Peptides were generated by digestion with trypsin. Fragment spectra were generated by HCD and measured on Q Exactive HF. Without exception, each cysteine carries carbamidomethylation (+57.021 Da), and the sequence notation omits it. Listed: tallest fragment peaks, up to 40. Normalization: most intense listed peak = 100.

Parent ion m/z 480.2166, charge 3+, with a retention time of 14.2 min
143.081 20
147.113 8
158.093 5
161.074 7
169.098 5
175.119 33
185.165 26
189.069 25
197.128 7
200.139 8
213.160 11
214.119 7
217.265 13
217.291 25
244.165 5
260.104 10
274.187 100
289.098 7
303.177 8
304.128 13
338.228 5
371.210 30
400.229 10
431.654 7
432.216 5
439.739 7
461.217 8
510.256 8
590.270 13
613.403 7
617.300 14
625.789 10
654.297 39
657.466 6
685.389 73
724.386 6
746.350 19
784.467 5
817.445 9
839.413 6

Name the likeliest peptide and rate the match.
MGACYDGAGRPQR
Est. probability: 99%

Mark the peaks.
y1-NH3 (158.09), a2 (161.07), y1 (175.12), b2 (189.07), b3 (260.10), internal GAC (289.10), y2 (303.18), y7 2+ (371.21), y3 (400.23), y9 2+ (510.26), y10 2+ (590.27), y11 2+ (625.79), y12 2+ (654.30), y7-NH3 (724.39), y8-NH3 (839.41)

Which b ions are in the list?
b2 and b3.

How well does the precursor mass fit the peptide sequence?
The calculated m/z is 480.2153, so the error is +2.7 ppm.